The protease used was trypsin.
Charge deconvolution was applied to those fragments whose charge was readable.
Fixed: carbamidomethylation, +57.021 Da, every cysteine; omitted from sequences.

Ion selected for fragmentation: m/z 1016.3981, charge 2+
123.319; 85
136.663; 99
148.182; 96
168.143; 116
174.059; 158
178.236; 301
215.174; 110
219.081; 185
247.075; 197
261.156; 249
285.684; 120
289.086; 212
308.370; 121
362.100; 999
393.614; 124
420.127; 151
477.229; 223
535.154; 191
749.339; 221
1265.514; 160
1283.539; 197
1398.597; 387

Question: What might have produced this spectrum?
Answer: (+42.01)-MDMDVDGSENFSNASEGGK (prob. 0.99)

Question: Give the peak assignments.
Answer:
* 174.059 = b1
* 219.081 = DM-CO internal
* 247.075 = DM internal
* 261.156 = y3
* 289.086 = b2
* 362.100 = DMD internal
* 420.127 = b3
* 477.229 = y5
* 535.154 = b4
* 749.339 = y8

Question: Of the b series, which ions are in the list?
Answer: b1, b2, b3 and b4.

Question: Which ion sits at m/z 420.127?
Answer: m/z 420.127, ion b3, the first 3 residues (MDM), charge 1+.